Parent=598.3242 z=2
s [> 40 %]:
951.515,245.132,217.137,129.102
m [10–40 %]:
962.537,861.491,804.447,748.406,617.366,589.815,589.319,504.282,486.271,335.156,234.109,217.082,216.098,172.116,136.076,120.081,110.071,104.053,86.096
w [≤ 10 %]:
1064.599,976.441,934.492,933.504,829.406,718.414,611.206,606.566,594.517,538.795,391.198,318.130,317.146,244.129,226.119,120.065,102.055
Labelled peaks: 120.07 [y1 +T], 234.11 [y2 +N], 335.16 [y3 +T], 804.45 [y7], 951.52 [y8 +F], 1064.60 [y9 +L], 245.13 [b2 +ML], 748.41 [b6], 861.49 [b7 +I], 962.54 [b8 +T], 538.80 [b9++ +N], 102.06 [y1-H2O], 216.10 [y2-H2O], 217.08 [y2-NH3], 317.15 [y3-H2O], 318.13 [y3-NH3], 933.50 [y8-H2O], 934.49 [y8-NH3], 217.14 [a2], 589.32 [p-H2O++], 589.82 [p-NH3++], 244.13 [internal-DK], 391.20 [internal-FDK], 504.28 [internal-LFDK], 86.10 [imm(L/I)], 104.05 [imm(M)], 120.08 [imm(F)]
What it could be: {"MLFDKLITNT": "confident, 99%"}
Formula: C54H90N12O16S
Calculated mass: 1194.6318 Da
Mass error: +1.7 ppm
Backbone bonds with an ion: 7 of 9
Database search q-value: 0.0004
Taxon: Homo sapiens
Neutral mass: 1194.634 Da
Order not fixed by the main ion series: D4-L6

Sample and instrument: The sample was sourced from Homo sapiens. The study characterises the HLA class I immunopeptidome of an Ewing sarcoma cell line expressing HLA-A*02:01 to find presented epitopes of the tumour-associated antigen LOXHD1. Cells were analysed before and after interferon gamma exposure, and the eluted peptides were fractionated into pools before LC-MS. Sample conditions: run type: fraction series; strain: SK-N-MC expressing HLA-A*02:01; material: cells; health: Ewing sarcoma; treatment: interferon gamma; dose: 100 IU/mL; time: 24 h; extract: HLA class I peptides (bb7.2 immunoprecipitation); fraction: 8. Was there a digestion step? No, the peptides were measured without protease treatment. Acquisition: HCD on Orbitrap Fusion.